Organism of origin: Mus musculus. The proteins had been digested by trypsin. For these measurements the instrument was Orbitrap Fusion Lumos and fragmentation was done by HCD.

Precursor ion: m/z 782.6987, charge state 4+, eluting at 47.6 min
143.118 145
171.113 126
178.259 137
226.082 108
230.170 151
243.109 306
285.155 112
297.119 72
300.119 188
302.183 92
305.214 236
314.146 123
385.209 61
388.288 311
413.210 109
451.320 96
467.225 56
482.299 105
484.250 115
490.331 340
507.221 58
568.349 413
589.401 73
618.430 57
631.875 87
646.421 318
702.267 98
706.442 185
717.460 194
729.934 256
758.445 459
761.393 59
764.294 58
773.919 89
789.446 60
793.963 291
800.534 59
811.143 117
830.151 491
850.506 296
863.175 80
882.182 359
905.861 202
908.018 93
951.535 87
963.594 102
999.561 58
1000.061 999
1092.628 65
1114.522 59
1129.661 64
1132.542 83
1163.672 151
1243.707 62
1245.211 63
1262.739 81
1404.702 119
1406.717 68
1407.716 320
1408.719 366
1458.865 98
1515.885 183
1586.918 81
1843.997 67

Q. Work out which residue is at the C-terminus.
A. K, lysine.

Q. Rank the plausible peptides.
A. AVNQAGVGK[TMTpro]PSDLAGPVVAETRPGTK[TMTpro], probability 99%

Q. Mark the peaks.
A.
  1000.061 y17^2
  830.151 y19^3
  758.445 y12^2
  882.182 y21^3
  490.331 internal-GK[TMTpro]
  646.421 internal-GVGK[TMTpro]
  243.109 internal-NQ
  850.506 y14^2
  793.963 y13^2
  729.934 y11^2
  305.214 cleaved tag
  905.861 y22^3
  300.119 internal-PSD
  706.442 y4
  1515.885 y12
  1163.672 y8
  143.118 a2
  171.113 b2
  314.146 internal-NQA
  811.143 y18^3
  484.250 b5
  285.155 b3
  413.210 b4
  482.299 y6^2
  963.594 y6
  1458.865 y11
  451.320 y1
  908.018 y15^2
  951.535 y16^2
  631.875 y9^2
  1262.739 y9
  1586.918 y13
  863.175 y20^3
  589.401 internal-VGK[TMTpro]
  1092.628 y7
  1129.661 b9
  467.225 b5-17

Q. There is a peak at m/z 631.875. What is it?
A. The peak at m/z 631.875 is assigned to y9^2, which represents the last 9 residues (VAETRPGTK), charge 2+.

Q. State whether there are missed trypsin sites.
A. None.

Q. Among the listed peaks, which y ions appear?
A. y1, y4, y6, y7, y8, y9, y11, y12, y13, y14, y15, y16, y17, y18, y19, y20, y21 and y22.